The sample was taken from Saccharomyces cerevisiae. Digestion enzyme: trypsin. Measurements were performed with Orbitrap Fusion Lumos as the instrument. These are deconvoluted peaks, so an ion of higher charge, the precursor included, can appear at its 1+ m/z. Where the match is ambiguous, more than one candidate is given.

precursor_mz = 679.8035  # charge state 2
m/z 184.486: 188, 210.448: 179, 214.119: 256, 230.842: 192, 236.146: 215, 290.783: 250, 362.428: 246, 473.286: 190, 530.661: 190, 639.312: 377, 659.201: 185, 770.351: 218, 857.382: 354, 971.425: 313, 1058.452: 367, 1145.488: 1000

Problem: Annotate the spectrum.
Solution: 639.312 is y5; 770.351 is y6 +M; 857.382 is y7 +S; 971.425 is y8 +N; 1058.452 is y9 +S; 1145.488 is y10 +S; 214.119 is b2 +VN

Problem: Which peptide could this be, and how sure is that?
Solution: VNSSNSMYTAER (confident)

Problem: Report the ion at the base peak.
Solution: The peak at m/z 1145.488 belongs to y10, i.e. the last 10 residues (SSNSMYTAER), charge 1+.

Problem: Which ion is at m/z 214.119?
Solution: That peak, m/z 214.119, is b2: the first 2 residues (VN), charge 1+.